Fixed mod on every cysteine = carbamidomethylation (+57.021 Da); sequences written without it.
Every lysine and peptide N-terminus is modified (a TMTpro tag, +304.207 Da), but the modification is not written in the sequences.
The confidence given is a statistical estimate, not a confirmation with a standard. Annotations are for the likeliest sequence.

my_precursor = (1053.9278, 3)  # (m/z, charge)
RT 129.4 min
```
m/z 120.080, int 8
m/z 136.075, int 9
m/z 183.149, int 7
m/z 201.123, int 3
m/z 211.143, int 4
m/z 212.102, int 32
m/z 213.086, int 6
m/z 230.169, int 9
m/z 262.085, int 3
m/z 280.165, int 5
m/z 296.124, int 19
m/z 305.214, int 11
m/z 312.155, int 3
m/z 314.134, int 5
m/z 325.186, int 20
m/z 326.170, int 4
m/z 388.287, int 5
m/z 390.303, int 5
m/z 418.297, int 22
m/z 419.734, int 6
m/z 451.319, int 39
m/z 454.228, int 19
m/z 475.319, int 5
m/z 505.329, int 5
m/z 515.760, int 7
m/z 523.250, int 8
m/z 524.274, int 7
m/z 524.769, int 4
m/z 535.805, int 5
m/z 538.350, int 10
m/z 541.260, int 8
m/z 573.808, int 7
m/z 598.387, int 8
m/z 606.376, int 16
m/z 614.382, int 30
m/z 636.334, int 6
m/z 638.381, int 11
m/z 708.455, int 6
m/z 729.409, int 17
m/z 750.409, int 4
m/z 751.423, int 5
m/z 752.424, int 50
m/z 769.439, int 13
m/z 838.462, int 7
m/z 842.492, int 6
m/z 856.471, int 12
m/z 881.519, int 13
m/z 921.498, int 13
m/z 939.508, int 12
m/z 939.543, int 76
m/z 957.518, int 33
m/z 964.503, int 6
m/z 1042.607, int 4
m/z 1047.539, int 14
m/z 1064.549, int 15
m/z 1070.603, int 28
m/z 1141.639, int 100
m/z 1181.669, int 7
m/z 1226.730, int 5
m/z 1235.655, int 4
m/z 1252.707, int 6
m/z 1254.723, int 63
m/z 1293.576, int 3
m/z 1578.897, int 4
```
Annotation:
451.319: y1 +K
614.382: y2 +Y
729.409: y3 +D
842.492: y4 +L
939.543: y5 +P
1181.669: y7 +EL
1252.707: y8 +A
418.297: b1 +I
505.329: b2 +S
606.376: b3 +T
769.439: b4 +Y
856.471: b5 +S
957.518: b6 +T
1070.603: b7 +I
1141.639: b8 +A
1254.723: b9 +I
1578.897: b12 +PNI
751.423: b4-H2O
838.462: b5-H2O
939.508: b6-H2O
390.303: a1
1042.607: a7
1226.730: a9
183.149: internal IP-CO
201.123: internal SI
211.143: internal IP
212.102: internal PN
325.186: internal IPN
326.170: internal PLD
454.228: internal PNIE
541.260: internal PNIES
136.075: immonium Y
305.214: tag ion
Possible sequences:
* ISTYSTIAIPNIESIAELPLDYK [0.99]
Monoisotopic mass: 3158.7612 Da
Mass error: +0.1 ppm
Matched intensity: 70%
Backbone bonds with an ion: 17 of 22
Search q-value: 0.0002
Source protein: 5'-nucleotidase domain-containing protein 1 (Nt5dc1, Q8C5P5)
Position in protein: 409-431
Protein's organism: Mus musculus
Neutral mass: 3158.762 Da
Order not shown by the fragments: P10-I12, E13-I15, E17-L18

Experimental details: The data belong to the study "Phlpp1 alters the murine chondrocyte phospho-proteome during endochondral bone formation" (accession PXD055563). Derived from Mus musculus. Conditions of this sample: material: chondrocytes; extract: total protein (unenriched); fraction: 11. The proteins underwent trypsin digestion. What were the spectra measured on? Orbitrap Fusion Lumos.